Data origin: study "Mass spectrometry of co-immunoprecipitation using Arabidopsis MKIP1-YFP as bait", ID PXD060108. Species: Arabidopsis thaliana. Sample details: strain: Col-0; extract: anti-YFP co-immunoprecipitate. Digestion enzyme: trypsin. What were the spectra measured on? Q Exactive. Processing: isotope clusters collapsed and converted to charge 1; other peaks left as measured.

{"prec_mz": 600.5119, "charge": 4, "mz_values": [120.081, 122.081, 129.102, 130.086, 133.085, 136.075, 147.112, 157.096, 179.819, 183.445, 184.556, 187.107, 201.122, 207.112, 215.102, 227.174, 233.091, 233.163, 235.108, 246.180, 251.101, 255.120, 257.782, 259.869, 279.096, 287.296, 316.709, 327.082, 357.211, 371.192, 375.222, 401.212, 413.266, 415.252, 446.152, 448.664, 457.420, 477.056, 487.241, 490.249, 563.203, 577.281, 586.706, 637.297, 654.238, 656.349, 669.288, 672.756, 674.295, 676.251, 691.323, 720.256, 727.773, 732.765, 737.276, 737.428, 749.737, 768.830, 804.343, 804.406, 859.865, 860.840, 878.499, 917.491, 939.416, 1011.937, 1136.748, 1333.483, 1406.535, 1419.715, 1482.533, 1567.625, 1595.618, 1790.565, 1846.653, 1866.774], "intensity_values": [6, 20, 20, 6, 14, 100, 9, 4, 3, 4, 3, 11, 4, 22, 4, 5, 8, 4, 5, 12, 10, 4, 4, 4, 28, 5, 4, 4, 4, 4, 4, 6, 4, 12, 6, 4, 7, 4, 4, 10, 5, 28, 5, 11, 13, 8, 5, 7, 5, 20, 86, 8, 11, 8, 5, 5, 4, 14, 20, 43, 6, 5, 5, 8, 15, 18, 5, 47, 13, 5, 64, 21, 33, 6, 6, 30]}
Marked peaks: y1-H2O+ = 129.102, y1-NH3+ = 130.086, imm Y = 136.075, y1+ = 147.112, int. VG = 157.096, int. DV-CO = 187.107, int. DV = 215.102, int. IL = 227.174, y2+ = 246.180, a2+ = 251.101, b2+ = 279.096, y3-H2O+ = 357.211, int. DVGV = 371.192, y3+ = 375.222, int. NSDE = 446.152, y4+ = 490.249, y5+ = 577.281, y6-NH3+ = 674.295, y6+ = 691.323, y13++ = 768.830, y14++ = 804.343, y7+ = 804.406, y15-H2O++ = 859.865, y8+ = 917.491, b12-H2O+ = 1333.483, b13+ = 1482.533, a14+ = 1567.625, b14+ = 1595.618
Peptide call: YDVGVEEAGEYTMILNSDEVK and a calcium ion in place of two protons (+37.947 Da), position not fixed by the fragments, highly likely
Neutral mass: 2398.018 Da